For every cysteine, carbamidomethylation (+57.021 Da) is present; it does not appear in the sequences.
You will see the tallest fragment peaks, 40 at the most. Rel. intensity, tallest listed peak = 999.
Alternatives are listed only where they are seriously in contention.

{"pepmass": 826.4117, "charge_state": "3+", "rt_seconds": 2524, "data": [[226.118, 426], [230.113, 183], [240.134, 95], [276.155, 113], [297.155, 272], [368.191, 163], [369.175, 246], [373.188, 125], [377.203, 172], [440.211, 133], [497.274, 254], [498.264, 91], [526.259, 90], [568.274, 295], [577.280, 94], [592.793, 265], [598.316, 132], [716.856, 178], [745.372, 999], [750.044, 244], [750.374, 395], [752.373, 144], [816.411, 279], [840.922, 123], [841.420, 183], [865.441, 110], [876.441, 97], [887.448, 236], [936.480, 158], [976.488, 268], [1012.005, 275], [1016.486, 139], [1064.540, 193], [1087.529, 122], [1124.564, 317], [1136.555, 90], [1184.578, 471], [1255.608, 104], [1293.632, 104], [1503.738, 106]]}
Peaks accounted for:
226.118 PQ internal
230.113 b3+
240.134 AAP internal
276.155 y2+
297.155 APQ internal
368.191 AAPQ internal
369.175 AEAP internal
373.188 y7++
377.203 y3+
440.211 PAEAA internal
497.274 PKAEA internal
498.264 a6+
526.259 b6+
568.274 PQAAEA internal
577.280 y5+
592.793 y12++
598.316 PAAETK internal
745.372 y7+
750.044 y23+++
750.374 y23+++ iso1
816.411 y8+
840.922 y17++
841.420 y17++ iso1
876.441 y18++
887.448 y9+
976.488 y20++
1012.005 y21++
1016.486 y10+
1087.529 y11+
1124.564 y23++
1184.578 y12+
1255.608 y13+
1293.632 b14+
Hits:
1. SAAPQAAEAPKAEAPAEAAPAAETKE, 99%
Formula: C105H169N29O40
Calculated monoisotopic mass: 2476.2082 Da
Explained intensity: 88%
Cleavages seen: 15 of 25
Order not fixed by the main ion series: S1-A3, P4-Q5, A7-E8, P10-E13, P20-A21, A22-E23, K25-E26

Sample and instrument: Enzyme: trypsin.